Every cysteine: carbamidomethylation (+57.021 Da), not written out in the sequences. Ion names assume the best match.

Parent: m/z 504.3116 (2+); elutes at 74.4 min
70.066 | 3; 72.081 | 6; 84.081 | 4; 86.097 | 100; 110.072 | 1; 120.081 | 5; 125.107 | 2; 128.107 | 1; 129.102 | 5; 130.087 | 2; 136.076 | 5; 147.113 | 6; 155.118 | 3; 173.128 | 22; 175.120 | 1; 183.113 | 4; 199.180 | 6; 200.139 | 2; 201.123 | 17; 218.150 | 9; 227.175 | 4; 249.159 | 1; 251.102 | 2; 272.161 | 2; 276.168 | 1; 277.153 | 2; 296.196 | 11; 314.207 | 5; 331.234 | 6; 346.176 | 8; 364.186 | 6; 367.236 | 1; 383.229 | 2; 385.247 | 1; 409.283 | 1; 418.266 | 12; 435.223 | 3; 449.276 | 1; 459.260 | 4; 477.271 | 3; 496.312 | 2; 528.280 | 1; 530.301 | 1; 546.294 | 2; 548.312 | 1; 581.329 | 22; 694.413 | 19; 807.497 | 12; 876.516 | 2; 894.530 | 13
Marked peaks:
mz,ion
147.113,y1 +K
218.150,y2 +A
331.234,y3 +L
418.266,y4 +S
581.329,y5 +Y
694.413,y6 +L
807.497,y7 +L
894.530,y8 +S
201.123,b2 +LS
314.207,b3 +L
129.102,y1-H2O
130.087,y1-NH3
200.139,y2-H2O
876.516,y8-H2O
183.113,b2-H2O
296.196,b3-H2O
409.283,b4-H2O
173.128,a2
199.180,LL-CO internal
227.175,LL internal
249.159,LY-CO internal
251.102,YS internal
272.161,SLA internal
277.153,LY internal
346.176,LYS-H2O internal
364.186,LYS internal
435.223,YSLA internal
477.271,SLLY internal
84.081,immonium K-NH3
86.097,immonium L/I
136.076,immonium Y
Ranking:
1. LSLLYSLAK (confident, 99%)
Elemental formula: C48H82N10O13
Intensity explained: 89%
Cleavages seen: 8 of 8
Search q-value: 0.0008
Taxon: Streptococcus mutans
Order taken from the database: none

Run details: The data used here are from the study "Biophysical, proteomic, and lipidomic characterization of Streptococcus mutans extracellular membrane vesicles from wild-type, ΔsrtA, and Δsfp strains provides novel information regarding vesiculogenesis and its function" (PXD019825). Sampled organism(s): Streptococcus mutans serotype C. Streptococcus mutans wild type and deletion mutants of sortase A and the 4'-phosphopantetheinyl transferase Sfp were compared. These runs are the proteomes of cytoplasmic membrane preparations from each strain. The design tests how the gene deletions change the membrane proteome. Sample details: material: cytoplasmic membrane; medium: Terleckyj defined medium; genotype: srtA deletion. enzyme=trypsin. Analysis was carried out on Q Exactive HF.